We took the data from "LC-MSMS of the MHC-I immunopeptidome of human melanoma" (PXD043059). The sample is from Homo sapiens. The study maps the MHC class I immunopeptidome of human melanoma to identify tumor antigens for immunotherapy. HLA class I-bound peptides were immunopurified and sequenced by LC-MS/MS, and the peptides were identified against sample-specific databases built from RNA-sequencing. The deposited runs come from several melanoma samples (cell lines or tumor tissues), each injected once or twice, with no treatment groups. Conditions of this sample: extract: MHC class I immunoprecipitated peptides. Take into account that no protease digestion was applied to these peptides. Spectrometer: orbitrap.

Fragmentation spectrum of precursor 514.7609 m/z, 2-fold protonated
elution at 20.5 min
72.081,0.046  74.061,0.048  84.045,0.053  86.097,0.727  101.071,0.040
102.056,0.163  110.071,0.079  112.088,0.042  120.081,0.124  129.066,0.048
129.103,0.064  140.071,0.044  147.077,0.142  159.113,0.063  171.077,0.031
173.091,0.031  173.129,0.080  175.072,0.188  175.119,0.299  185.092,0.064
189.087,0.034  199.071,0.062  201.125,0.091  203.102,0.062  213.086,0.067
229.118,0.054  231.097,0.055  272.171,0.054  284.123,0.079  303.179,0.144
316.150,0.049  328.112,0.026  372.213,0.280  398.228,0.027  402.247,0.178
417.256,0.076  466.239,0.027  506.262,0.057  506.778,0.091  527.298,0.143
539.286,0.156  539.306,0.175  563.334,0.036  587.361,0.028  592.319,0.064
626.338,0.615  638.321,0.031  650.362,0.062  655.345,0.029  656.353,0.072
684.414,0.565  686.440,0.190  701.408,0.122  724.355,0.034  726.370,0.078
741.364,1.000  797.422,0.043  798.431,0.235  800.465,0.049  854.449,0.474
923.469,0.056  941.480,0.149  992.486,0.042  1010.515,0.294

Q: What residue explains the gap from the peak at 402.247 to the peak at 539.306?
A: That is a gap of 137.059, so it matches histidine (H) (residue mass 137.059).

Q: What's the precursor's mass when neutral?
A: The neutral mass is 1027.507 Da, from (m/z − 1.00728) × 2.

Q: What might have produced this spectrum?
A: SSIDSHVQR, probability 99%

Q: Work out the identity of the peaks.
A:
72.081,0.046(imm. V)  74.061,0.048(?)  84.045,0.053(imm. Q-NH3)  86.097,0.727(imm. L/I)  101.071,0.040(imm. Q)
102.056,0.163(?)  110.071,0.079(imm. H)  112.088,0.042(imm. R-NH3)  120.081,0.124(?)  129.066,0.048(?)
129.103,0.064(?)  140.071,0.044(?)  147.077,0.142(a2)  159.113,0.063(?)  171.077,0.031(?)
173.091,0.031(?)  173.129,0.080(SI-CO internal)  175.072,0.188(b2)  175.119,0.299(y1)  185.092,0.064(?)
189.087,0.034(?)  199.071,0.062(?)  201.125,0.091(SI internal)  203.102,0.062(?)  213.086,0.067(?)
229.118,0.054(ID internal)  231.097,0.055(?)  272.171,0.054(?)  284.123,0.079(?)  303.179,0.144(y2)
316.150,0.049(SID internal)  328.112,0.026(?)  372.213,0.280(?)  398.228,0.027(?)  402.247,0.178(y3)
417.256,0.076(?)  466.239,0.027(?)  506.262,0.057(?)  506.778,0.091(?)  527.298,0.143(?)
539.286,0.156(?)  539.306,0.175(y4)  563.334,0.036(?)  587.361,0.028(?)  592.319,0.064(?)
626.338,0.615(y5)  638.321,0.031(?)  650.362,0.062(?)  655.345,0.029(?)  656.353,0.072(?)
684.414,0.565(?)  686.440,0.190(?)  701.408,0.122(?)  724.355,0.034(?)  726.370,0.078(?)
741.364,1.000(y6)  797.422,0.043(?)  798.431,0.235(?)  800.465,0.049(?)  854.449,0.474(y7)
923.469,0.056(y8-H2O)  941.480,0.149(y8)  992.486,0.042(?)  1010.515,0.294(?)

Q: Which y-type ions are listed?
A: y1, y2, y3, y4, y5, y6, y7 and y8.